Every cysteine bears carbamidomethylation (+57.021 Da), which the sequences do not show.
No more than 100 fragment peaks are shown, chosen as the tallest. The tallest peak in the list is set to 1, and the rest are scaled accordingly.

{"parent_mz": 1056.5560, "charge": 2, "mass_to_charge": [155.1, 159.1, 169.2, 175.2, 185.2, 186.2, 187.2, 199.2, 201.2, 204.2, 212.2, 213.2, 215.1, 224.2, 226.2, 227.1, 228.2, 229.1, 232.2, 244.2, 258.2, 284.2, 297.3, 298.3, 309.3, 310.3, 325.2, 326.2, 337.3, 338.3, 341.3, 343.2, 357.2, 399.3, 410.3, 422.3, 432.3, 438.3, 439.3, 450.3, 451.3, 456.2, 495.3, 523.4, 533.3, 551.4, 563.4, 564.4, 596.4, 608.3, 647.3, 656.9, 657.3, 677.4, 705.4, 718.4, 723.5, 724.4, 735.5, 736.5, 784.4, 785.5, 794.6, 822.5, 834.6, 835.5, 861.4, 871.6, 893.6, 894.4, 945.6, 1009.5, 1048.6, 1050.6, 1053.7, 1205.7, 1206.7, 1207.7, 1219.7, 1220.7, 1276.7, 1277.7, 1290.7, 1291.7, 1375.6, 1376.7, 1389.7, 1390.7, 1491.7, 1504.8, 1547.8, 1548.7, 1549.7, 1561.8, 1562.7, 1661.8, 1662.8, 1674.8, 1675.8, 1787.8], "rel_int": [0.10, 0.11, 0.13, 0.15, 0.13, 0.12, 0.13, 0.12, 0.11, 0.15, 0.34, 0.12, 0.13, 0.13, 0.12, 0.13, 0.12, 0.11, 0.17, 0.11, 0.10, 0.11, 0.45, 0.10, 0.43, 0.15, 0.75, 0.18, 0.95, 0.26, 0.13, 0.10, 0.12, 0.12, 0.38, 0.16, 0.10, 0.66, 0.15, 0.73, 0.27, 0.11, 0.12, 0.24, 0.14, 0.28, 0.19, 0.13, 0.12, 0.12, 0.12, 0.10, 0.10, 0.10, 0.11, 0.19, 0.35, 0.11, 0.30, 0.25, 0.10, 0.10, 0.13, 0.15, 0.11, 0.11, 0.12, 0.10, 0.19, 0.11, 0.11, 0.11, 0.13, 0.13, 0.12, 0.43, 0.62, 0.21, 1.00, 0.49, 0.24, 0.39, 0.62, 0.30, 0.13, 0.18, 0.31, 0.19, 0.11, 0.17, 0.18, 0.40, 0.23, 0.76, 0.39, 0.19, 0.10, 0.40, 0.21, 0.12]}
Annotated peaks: [(175.2, "y1+ +R"), (232.2, "y2+ +G"), (432.3, "y4+ +TV"), (533.3, "y5+ +T"), (647.3, "y6+ +N"), (718.4, "y7+ +A"), (861.4, "y8+ +E[Methyl]"), (1219.7, "y11+ +PNF"), (1290.7, "y12+ +A"), (1389.7, "y13+ +V"), (1504.8, "y14+ +D"), (1561.8, "y15+ +G"), (1674.8, "y16+ +L"), (155.1, "b2+ +PG"), (212.2, "b3+ +G"), (325.2, "b4+ +L"), (438.3, "b5+ +L"), (551.4, "b6+ +L"), (608.3, "b7+ +G"), (723.5, "b8+ +D"), (822.5, "b9+ +V"), (893.6, "b10+ +A"), (215.1, "y2-NH3+"), (705.4, "b8-H2O+"), (1376.7, "b14-H2O+"), (410.3, "a5+"), (523.4, "a6+"), (794.6, "a9+"), (439.3, "b5+ 13C"), (724.4, "b8+ 13C"), (894.4, "b10+ 13C"), (1220.7, "y11+ 13C"), (1291.7, "y12+ 13C"), (1390.7, "y13+ 13C"), (1562.7, "y15+ 13C"), (1675.8, "y16+ 13C")]
Candidate peptides: {"PGGLLLGDVAPNFE[Methyl]ANTTVGR": 0.90}
Mods: methylation on E14
Elemental formula: C93H150N26O30
Calculated monoisotopic mass: 2111.1011 Da
Precursor mass error: -1.7 ppm
Share of listed intensity explained: 46%
Bond coverage: 16 of 20
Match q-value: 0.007
Protein match: Peroxiredoxin-6 (PRDX6, P30041)
Order taken from the database: P1-G2, P11-F13, T18-V19

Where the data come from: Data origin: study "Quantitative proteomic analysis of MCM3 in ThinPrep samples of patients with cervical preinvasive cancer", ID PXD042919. Material from Homo sapiens was analysed. Conditions of this sample: material: cervical cytology cells (ThinPrep liquid-based sample); method: Orbitrap Fusion Lumos, DDA. enzyme=trypsin. Low-resolution MS/MS; allow 0.5 m/z on fragment masses.